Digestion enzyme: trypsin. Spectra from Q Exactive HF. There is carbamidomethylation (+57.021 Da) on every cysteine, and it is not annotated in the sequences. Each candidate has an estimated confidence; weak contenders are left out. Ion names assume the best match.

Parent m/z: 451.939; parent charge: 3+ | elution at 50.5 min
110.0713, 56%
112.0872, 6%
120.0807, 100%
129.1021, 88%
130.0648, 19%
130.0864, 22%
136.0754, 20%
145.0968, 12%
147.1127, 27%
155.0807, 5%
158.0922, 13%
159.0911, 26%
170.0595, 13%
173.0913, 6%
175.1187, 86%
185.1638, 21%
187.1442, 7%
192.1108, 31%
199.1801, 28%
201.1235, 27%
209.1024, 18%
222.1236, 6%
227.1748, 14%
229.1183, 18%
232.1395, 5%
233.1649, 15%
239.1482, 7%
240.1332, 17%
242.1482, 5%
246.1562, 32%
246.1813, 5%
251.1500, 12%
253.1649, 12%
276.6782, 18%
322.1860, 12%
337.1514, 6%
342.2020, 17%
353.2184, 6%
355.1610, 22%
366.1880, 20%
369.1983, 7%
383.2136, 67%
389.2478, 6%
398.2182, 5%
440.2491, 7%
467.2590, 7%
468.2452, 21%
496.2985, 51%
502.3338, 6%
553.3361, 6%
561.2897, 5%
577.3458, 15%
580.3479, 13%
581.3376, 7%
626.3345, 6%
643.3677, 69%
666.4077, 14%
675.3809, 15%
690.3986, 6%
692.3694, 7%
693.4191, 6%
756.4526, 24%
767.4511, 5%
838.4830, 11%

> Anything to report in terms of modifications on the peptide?
The answer is no.

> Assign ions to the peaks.
| m/z | ion |
|---|---|
| 110.0713 | Imm-H |
| 112.0872 | Imm-R-NH3 |
| 120.0807 | b2-H2O++ |
| 158.0922 | y1-NH3 |
| 175.1187 | y1 |
| 192.1108 | y3++ |
| 199.1801 | int(LL-CO) |
| 201.1235 | int(DL-CO) |
| 209.1024 | int(HA) |
| 227.1748 | int(LL) |
| 229.1183 | int(DL) |
| 239.1482 | b2-H2O |
| 240.1332 | b2-NH3 |
| 246.1562 | y2 |
| 251.1500 | int(IH) |
| 322.1860 | y5++ |
| 342.2020 | int(DLL) |
| 355.1610 | b3-NH3 |
| 366.1880 | y3-NH3 |
| 383.2136 | y3 |
| 398.2182 | int(FIH) |
| 467.2590 | b4-H2O |
| 468.2452 | b4-NH3 |
| 496.2985 | y4 |
| 580.3479 | b5-H2O |
| 626.3345 | y5-NH3 |
| 643.3677 | y5 |
| 756.4526 | y6 |

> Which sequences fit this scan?
* QKDLLLFIHAR, 0.99